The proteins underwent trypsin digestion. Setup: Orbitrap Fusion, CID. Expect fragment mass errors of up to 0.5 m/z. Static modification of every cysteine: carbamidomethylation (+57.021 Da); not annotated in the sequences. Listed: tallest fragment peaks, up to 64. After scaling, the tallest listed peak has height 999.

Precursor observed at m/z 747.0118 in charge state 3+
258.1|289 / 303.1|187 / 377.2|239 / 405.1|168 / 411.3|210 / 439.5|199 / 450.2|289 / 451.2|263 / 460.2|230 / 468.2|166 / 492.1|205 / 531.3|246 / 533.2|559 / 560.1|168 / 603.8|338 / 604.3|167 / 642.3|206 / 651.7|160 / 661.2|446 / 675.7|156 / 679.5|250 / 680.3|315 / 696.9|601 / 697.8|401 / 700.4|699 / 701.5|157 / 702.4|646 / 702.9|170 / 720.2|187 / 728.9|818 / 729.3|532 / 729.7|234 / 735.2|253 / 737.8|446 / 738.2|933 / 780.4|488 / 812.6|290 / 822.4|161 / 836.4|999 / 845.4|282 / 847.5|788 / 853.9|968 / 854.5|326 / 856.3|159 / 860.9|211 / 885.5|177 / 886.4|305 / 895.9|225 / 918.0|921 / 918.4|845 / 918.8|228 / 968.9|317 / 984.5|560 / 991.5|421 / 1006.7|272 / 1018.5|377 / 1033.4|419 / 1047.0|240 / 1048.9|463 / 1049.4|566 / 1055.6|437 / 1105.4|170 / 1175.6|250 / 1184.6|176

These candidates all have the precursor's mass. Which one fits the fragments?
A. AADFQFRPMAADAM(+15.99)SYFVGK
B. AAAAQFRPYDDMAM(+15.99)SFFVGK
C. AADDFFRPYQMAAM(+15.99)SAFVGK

Selected: A, AADFQFRPMAADAM(+15.99)SYFVGK. b and y ions with a match: 26 for A, 10 for B and 10 for C.

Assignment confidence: 0.99
Peak identities:
303.1 y(3)
450.2 y(4)
700.4 y(6)
847.5 y(7)
918.4 y(8)
1033.4 y(9)
1175.6 y(11)
702.4 y(13) 2+
780.4 y(14) 2+
853.9 y(15) 2+
918.0 y(16) 2+
991.5 y(17) 2+
1049.4 y(18) 2+
258.1 b(3)
405.1 b(4)
533.2 b(5)
680.3 b(6)
836.4 b(7)
603.8 b(11) 2+
661.2 b(12) 2+
696.9 b(13) 2+
895.9 b(16) 2+
968.9 b(17) 2+
1018.5 b(18) 2+
1047.0 b(19) 2+
377.2 a(4)
701.5 y(6) iso1